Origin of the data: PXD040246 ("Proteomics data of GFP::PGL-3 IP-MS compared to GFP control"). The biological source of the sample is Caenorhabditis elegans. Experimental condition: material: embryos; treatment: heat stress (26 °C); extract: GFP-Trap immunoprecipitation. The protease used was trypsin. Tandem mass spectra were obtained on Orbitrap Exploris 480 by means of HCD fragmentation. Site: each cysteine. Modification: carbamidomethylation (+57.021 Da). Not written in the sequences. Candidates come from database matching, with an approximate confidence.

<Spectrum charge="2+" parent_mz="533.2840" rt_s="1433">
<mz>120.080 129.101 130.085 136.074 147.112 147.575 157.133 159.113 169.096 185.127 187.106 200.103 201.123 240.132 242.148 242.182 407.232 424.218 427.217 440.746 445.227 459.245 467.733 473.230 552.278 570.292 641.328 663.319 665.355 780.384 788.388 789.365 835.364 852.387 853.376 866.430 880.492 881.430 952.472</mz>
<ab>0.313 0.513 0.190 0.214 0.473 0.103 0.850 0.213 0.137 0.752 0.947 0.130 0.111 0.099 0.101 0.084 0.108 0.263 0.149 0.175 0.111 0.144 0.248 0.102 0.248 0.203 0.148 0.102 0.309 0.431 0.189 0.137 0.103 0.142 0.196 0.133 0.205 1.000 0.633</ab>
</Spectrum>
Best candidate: IATDIQNYK 99%
Calculated monoisotopic mass: 1064.5502 Da; Intensity explained: 58%; Bond coverage: 7 of 8; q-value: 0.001; Order not shown by the fragments: N7-Y8
Identified fragments: 881.430: y7; 157.133: a2; 185.127: b2; 952.472: y8; 129.101: y1-18; 147.112: y1; 780.384: y6; 665.355: y5; 424.218: y3; 552.278: y4; 467.733: y8-18^2+; 136.074: imm Y; 130.085: y1-17; 242.148: IQ internal